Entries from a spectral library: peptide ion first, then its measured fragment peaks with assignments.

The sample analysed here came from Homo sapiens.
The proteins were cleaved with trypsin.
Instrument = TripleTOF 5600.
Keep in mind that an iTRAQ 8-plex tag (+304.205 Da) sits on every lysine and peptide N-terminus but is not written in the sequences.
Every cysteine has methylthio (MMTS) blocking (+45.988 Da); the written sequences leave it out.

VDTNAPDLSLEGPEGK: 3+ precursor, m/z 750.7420
141.1001 7
143.1050 15
145.1100 12
147.1096 8
155.0872 7
173.1332 11
175.1224 11
201.1255 8
201.1862 27
203.1874 12
205.1904 7
213.0888 15
219.1944 29
221.2036 6
223.2052 7
227.1035 8
284.1230 7
304.2274 6
305.2145 20 whole tag
326.1745 6 internal-PDL
367.7249 15 y4++
395.1936 19
396.7425 6
403.2189 6
404.2821 25 b1
413.2044 5 internal-PDLS
418.3025 20
419.2961 6
451.3218 13 y1
452.2849 6
508.3438 59 y2
519.3030 14 b2
533.3260 27
619.3686 11 y3-H2O
637.3750 15 y3
638.3367 17
654.3993 7
655.3730 7
723.4361 6
734.4279 100 y4
741.4315 31
752.3540 11
761.4340 10
777.4373 8
791.4601 46 y5
792.4444 19
793.4714 8
805.4417 82 b5
920.4720 14
922.5090 11
969.5095 8
1017.4706 7
1017.5318 26 b7
1018.5197 7
1084.5763 14
1130.6122 7 b8
1197.5940 7
1197.6597 23
1199.5969 8
1199.6765 6
1200.6395 12
1217.6187 6 b9
1357.7163 7
1502.8549 71
Estimated confidence: 99%

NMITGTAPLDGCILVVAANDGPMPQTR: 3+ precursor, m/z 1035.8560
129.0560 5
130.6810 7
136.0757 7
171.1210 7
171.1533 12
175.1224 7 y1
183.1504 17
211.1353 10
226.1212 5 internal-PQ
276.1695 17 y2
322.0507 7 internal-DGC
326.1736 49 internal-PLD
327.1618 15
383.1950 32 internal-PLDG
419.2513 10 b1
451.3200 7
452.2059 7
484.2530 15 y4-NH3
487.0452 17
489.0468 10
501.2791 100 y4
504.1910 15
532.1857 12
550.2917 22 b2
550.3295 10
617.2645 7
645.2650 7
663.3834 30 b3
762.8768 12
764.4532 10
779.3808 5
786.3959 88 y7
787.3811 16
819.9070 7
822.4702 7
894.5054 7
902.3959 7
922.5237 5
975.5265 11 b7-H2O
975.5351 15
976.5162 10 b7-NH3
993.5473 73 b7
994.5753 7
1015.4362 22
1016.4580 7
1086.4812 34 y10
1087.5129 5
1157.5228 15 y11
1157.5901 12
1158.5671 10
1203.6174 5
1203.7203 5
1256.4955 3
1256.5897 19 y12
1256.6548 15
1355.6716 10 y13
1356.7007 10
1375.7258 12 b11
1444.7949 7
1468.7328 7 y14
1524.6519 10
1524.7179 12 b12
1525.6881 7
1526.6631 7
Estimated confidence: 99%